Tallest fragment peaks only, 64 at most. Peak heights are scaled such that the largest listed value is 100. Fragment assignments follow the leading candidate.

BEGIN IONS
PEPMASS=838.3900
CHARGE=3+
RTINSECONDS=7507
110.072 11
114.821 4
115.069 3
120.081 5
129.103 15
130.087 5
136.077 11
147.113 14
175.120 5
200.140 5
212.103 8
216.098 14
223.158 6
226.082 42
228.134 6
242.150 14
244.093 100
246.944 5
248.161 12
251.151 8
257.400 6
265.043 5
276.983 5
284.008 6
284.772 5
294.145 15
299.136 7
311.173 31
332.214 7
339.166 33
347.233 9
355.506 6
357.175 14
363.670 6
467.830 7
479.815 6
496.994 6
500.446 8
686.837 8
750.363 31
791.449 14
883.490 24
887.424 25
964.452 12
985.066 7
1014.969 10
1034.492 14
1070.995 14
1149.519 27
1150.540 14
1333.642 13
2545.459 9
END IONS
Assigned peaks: 110.072 is Imm-H | 120.081 is Imm-F | 129.103 is y1-H2O | 130.087 is y1-NH3 | 136.077 is Imm-Y | 147.113 is y1 | 200.140 is NI-CO internal | 216.098 is a2 | 226.082 is b2-H2O | 228.134 is NI internal | 242.150 is IQ internal | 244.093 is b2 | 248.161 is y2 | 339.166 is b3-H2O | 347.233 is y3 | 357.175 is b3 | 750.363 is y7 | 887.424 is y8 | 1014.969 is y18 2+ | 1034.492 is y9 | 1149.519 is y10 | 1333.642 is y12
Candidate: ENIQTTN(deam)YNTALDFHSNSDVTK (0.80); else ENIQTTNYN(deam)TALDFHSNSDVTK (0.15)
Species: Homo sapiens
Observed mass: 2512.148 Da

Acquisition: Material from Homo sapiens was analysed. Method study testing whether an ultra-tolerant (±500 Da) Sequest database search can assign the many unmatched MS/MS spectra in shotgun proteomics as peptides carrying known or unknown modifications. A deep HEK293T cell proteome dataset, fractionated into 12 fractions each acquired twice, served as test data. Digestion was done with trypsin. Fragmentation technique: HCD.